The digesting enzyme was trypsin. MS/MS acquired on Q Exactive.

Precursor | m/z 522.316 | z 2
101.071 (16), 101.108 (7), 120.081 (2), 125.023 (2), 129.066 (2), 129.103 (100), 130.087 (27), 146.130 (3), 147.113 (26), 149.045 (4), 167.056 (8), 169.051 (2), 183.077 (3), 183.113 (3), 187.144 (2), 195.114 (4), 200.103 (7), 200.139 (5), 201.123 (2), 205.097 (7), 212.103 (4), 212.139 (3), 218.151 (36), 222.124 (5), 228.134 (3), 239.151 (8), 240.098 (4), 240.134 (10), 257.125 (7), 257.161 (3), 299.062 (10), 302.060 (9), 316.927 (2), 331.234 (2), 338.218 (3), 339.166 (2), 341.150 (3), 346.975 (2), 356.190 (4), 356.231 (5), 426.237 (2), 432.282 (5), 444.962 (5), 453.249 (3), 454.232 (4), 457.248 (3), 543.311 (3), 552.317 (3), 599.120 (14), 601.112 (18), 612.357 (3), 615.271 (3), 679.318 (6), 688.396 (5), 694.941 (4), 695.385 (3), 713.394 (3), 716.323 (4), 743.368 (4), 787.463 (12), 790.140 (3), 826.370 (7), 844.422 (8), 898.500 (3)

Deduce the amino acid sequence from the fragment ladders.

Precursor m/z 522.316 at 2+ works out to 1042.617 Da neutral mass.

Stepping through the y ions from the C-terminus, beginning from water plus a proton (19.018):
y1 147.113: +128.095 = K
y2 218.151: +71.038 = A
y3 331.234: +113.083 = L/I
y4 432.282: +101.048 = T
y6 688.396: +256.114 = tentatively Q + Q
y7 787.463: +99.067 = V
The whole peptide (MH+) lies 256.16 above the last y ion, matching maybe K + Q; order not shown

Reading the b ions from the N-terminus, with a proton (1.007) as the start:
b2 257.161: +256.154 = maybe K + Q; order not shown
b3 356.231: +99.070 = V
b? 713.394: +357.163 = unidentified residues
MH+ - H2O - last b ion: 312.22 = tentatively R + R

The steps fix (256.154 Da)V(256.114 Da)TLAK, where a mass stands for residues that they leave open. Leu and Ile weigh the same, so both are written L.

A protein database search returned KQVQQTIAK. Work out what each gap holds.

256.154 Da is KQ, whose residues add up to 256.154.
256.114 Da is QQ, whose residues add up to 256.117.
Calculated mass 1042.613 Da; observed 1042.617 Da.

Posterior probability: 0.99
Peak labels: 101.071 is imm. Q | 101.108 is a1 | 129.103 is y1-H2O | 130.087 is y1-NH3 | 147.113 is y1 | 200.139 is y2-H2O | 201.123 is y2-NH3 | 218.151 is y2 | 239.151 is b2-H2O | 240.134 is b2-NH3 | 257.161 is b2 | 331.234 is y3 | 338.218 is b3-H2O | 356.231 is b3 | 432.282 is y4 | 543.311 is y5-NH3 | 688.396 is y6 | 695.385 is b6-H2O | 713.394 is b6 | 787.463 is y7 | 898.500 is y8-NH3